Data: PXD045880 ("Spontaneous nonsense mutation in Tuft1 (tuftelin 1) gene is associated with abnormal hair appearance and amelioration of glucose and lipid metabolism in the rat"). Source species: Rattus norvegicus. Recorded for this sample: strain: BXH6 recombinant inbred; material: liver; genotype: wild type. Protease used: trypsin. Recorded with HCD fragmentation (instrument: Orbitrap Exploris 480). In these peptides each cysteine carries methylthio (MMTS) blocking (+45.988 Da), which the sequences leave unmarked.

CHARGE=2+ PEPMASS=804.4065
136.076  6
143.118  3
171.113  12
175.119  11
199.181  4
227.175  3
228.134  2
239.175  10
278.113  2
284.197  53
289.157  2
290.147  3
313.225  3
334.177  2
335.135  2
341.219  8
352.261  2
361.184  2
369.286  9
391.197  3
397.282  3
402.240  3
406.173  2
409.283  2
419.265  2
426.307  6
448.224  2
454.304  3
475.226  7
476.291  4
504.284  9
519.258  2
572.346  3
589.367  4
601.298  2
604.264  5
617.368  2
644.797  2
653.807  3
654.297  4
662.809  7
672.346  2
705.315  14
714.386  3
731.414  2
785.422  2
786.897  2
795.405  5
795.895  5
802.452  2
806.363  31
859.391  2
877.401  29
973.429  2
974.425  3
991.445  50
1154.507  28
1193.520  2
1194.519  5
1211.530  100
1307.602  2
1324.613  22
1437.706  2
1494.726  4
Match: IGLLGYNATTENADR - 0.99
PTMs: none
Calculated monoisotopic mass: 1606.7951 Da
Error: +2.1 ppm
Bonds covered: 14 of 14
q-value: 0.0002
Taxon: Rattus norvegicus
Observed mass: 1606.798 Da
Residues whose order the peaks leave open: none
Interpreted peaks:
136.076  6 imm Y
143.118  3 a2
171.113  12 b2
175.119  11 y1
199.181  4 int. LL-CO
227.175  3 int. LL
228.134  2 none
239.175  10 none
278.113  2 int. YN
284.197  53 b3
289.157  2 none
290.147  3 y2
313.225  3 none
334.177  2 int. LGY
335.135  2 int. GYN
341.219  8 int. GLLG
352.261  2 none
361.184  2 y3
369.286  9 a4
391.197  3 none
397.282  3 b4
402.240  3 none
406.173  2 int. GYNA
409.283  2 none
419.265  2 none
426.307  6 a5
448.224  2 none
454.304  3 b5
475.226  7 y4
476.291  4 none
504.284  9 none
519.258  2 none
572.346  3 none
589.367  4 a6
601.298  2 none
604.264  5 y5
617.368  2 b6
644.797  2 none
653.807  3 y12-H2O^2
654.297  4 y12-NH3^2
662.809  7 y12^2
672.346  2 none
705.315  14 y6
714.386  3 b7-NH3
731.414  2 b7
785.422  2 b8-NH3
786.897  2 none
795.405  5 p-H2O^2
795.895  5 p-NH3^2
802.452  2 b8
806.363  31 y7
859.391  2 y8-H2O
877.401  29 y8
973.429  2 y9-H2O
974.425  3 y9-NH3
991.445  50 y9
1154.507  28 y10
1193.520  2 y11-H2O
1194.519  5 y11-NH3
1211.530  100 y11
1307.602  2 y12-NH3
1324.613  22 y12
1437.706  2 y13
1494.726  4 y14